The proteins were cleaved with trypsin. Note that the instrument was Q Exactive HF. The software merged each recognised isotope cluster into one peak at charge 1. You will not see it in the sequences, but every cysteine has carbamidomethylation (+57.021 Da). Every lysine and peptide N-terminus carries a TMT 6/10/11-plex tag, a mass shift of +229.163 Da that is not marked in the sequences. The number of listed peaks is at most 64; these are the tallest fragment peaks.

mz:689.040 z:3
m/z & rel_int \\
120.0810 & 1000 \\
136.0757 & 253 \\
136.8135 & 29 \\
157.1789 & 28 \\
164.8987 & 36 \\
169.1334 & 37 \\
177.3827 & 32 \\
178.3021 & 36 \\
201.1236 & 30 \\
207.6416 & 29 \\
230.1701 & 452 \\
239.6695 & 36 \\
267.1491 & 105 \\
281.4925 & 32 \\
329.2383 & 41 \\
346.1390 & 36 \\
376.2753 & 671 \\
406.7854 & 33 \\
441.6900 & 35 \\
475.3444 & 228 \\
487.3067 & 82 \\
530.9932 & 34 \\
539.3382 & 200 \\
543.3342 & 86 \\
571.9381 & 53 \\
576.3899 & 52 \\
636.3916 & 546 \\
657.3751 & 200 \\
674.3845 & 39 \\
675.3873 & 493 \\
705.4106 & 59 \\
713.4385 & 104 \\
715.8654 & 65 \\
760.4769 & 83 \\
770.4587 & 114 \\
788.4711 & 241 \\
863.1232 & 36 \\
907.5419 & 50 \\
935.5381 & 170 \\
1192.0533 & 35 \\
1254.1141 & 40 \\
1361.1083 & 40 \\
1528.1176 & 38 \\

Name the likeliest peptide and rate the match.
#1 VSATSIFFESMPYK | secure

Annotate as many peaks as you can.
120.0810 is imm F, 376.2753 is y(1), 636.3916 is y(3), 675.3873 is b(5), 230.1701 is tag ion, 136.0757 is imm Y, 788.4711 is b(6), 539.3382 is y(2), 657.3751 is b(5)-H2O, 935.5381 is b(7), 770.4587 is b(6)-H2O, 760.4769 is a(6), 487.3067 is b(3), 907.5419 is a(7), 329.2383 is b(1), 201.1236 is internal SI

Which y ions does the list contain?
y1, y2 and y3.

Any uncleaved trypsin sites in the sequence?
None were missed.

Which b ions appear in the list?
b1, b3, b5, b6 and b7.

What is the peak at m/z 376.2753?
The signal at m/z 376.2753 corresponds to y(1), namely the last residue (K), charge 1+.